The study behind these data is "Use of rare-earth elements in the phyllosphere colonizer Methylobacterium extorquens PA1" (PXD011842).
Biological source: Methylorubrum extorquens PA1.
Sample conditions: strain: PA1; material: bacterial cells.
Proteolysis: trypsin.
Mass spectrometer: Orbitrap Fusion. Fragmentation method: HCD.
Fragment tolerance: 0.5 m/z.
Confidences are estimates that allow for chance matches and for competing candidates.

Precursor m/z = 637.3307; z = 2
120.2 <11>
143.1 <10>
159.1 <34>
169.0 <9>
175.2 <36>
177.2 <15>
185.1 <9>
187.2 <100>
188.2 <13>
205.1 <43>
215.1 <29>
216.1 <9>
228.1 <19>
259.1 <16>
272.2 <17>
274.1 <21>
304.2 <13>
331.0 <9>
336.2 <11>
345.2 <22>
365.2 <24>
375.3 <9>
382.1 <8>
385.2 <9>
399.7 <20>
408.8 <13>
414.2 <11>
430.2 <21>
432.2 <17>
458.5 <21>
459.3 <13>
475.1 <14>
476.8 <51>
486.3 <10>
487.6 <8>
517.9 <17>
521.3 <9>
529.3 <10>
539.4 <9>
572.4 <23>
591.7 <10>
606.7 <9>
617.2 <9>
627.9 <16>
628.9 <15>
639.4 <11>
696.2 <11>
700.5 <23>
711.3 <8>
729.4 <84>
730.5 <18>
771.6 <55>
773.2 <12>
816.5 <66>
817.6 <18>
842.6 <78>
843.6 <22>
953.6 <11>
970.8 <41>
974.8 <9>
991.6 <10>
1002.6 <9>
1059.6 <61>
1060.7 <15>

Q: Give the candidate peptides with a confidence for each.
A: TLGWSPAETVGR
Chance of being right: 0.99

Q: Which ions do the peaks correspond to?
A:
175.2,y1
432.2,y4
729.4,y7
816.5,y8
408.8,y8^2
1002.6,y9
1059.6,y10
215.1,b2
272.2,b3
842.6,b8
187.2,a2
159.1,immonium W
730.5,y7 iso1
817.6,y8 iso1
843.6,b8 iso1
1060.7,y10 iso1